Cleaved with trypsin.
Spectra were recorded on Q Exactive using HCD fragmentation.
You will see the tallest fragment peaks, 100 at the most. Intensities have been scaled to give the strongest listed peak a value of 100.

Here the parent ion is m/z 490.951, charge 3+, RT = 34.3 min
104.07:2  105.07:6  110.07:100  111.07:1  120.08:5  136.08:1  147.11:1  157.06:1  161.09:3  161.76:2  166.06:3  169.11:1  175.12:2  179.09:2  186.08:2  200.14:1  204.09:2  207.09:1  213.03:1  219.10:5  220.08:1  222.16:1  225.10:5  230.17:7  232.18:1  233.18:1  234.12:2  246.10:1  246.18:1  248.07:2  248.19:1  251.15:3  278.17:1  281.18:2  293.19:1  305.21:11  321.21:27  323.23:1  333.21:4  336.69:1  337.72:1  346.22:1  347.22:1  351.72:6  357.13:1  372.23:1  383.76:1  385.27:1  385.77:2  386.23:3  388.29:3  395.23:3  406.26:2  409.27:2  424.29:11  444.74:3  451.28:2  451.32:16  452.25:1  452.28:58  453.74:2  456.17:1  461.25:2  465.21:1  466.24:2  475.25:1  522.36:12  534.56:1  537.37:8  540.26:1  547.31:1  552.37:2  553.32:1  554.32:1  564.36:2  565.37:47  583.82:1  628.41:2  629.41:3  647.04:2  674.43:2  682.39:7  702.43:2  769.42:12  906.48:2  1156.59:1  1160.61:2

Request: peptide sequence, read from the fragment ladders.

At charge 3+, a precursor m/z of 490.951 gives a neutral mass of 1469.831 Da.

y ladder as read from the C-terminus, with water plus a proton (19.018) as the base:
y1 451.32: +432.30 = K(+304.21)
y2 522.36: +71.04 = A
y3 682.39: +160.03 = C(+57.02)
y4 769.42: +87.03 = S
y5 906.48: +137.06 = H
What remains between the final y ion and the whole peptide (MH+)? 564.36 = a gap consistent with F + L/I, after taking off the terminal +304.21

b series, read from the N-terminus, beginning at a proton (1.007):
b1 452.28: +451.27 = F with the terminal +304.21
b2 565.37: +113.09 = L/I
b3 702.43: +137.06 = H

The match is [+304.2071]-FIHSC[+57.0215]AK[+304.2071] (calculated mass 1469.831 Da). The masses do not tell L from I, so that choice is not read from the ladders.

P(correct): 0.99
Annotation:
y1 451.32
y2 522.36
y3 682.39
y4 769.42
y5 906.48
y5^2 453.74
b1 452.28
b2 565.37
b3 702.43
b3^2 351.72
b4^2 395.23
b5^2 475.25
y5-H2O^2 444.74
b4-H2O^2 386.23
b5-H2O^2 466.24
a1 424.29
a2 537.37
a3 674.43
internal HS-H2O 207.09
internal SC[+57.0215]-CO 220.08
internal HS 225.10
internal SC[+57.0215] 248.07
internal IH 251.15
internal HSC[+57.0215]A 456.17
H immonium 110.07
F immonium 120.08
whole tag 305.21